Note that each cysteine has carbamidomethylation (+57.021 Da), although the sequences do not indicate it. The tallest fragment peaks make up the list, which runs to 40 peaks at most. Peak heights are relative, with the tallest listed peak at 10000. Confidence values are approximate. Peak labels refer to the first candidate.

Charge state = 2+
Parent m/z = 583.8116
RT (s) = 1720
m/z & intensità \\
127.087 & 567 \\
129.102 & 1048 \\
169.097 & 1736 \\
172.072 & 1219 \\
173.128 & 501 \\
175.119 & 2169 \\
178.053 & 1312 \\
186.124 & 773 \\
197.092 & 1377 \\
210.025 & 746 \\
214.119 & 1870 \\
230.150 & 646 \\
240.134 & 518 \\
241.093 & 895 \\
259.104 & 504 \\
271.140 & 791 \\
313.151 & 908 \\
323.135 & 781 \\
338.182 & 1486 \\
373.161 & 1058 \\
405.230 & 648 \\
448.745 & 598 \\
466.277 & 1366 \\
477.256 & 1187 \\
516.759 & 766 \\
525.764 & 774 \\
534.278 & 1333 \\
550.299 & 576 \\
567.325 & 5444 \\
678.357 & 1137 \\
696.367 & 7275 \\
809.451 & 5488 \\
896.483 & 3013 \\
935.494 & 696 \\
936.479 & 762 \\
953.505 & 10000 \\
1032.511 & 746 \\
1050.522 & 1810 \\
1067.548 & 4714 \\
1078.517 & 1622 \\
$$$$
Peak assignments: 172.072 = int(NG) | 175.119 = y1 | 186.124 = a2 | 197.092 = b2-NH3 | 214.119 = b2 | 230.150 = int(TK) | 241.093 = int(NGS-H2O) | 259.104 = int(NGS) | 271.140 = b3 | 338.182 = y2 | 405.230 = y6 2+ | 448.745 = y7 2+ | 466.277 = y3 | 477.256 = y8 2+ | 525.764 = y9-NH3 2+ | 534.278 = y9 2+ | 550.299 = y4-NH3 | 567.325 = y4 | 678.357 = y5-H2O | 696.367 = y5 | 809.451 = y6 | 896.483 = y7 | 935.494 = y8-H2O | 936.479 = y8-NH3 | 953.505 = y8 | 1050.522 = y9-NH3 | 1067.548 = y9
Putative IDs:
- VNGSLETKYR	0.99
Mods: none | Chemical formula: C50H83N15O17 | Share of listed intensity explained: 83% | From protein: Non-selective voltage-gated ion channel VDAC1 (Vdac1, Q60932) | Location: 67-76 | Protein's organism: Mus musculus

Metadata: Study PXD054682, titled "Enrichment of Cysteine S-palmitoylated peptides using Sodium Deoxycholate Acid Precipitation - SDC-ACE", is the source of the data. Species listed for the study: Acyrthosiphon pisum and Mus musculus. The sample: material: tissue membrane protein fraction (pooled TMT mix of six tissues); tmt channels: kidney, heart, brain, liver, brown adipose tissue, white adipose tissue (2 replicates each), tissue mixture; extract: SDC-ACE enriched de-palmitoylated peptides; method: TMTpro labelling, high pH RP fractionation, Orbitrap Exploris 480, HCD; fraction: high pH fraction 01. The digestion used trypsin. For these spectra the fragmentation method was HCD.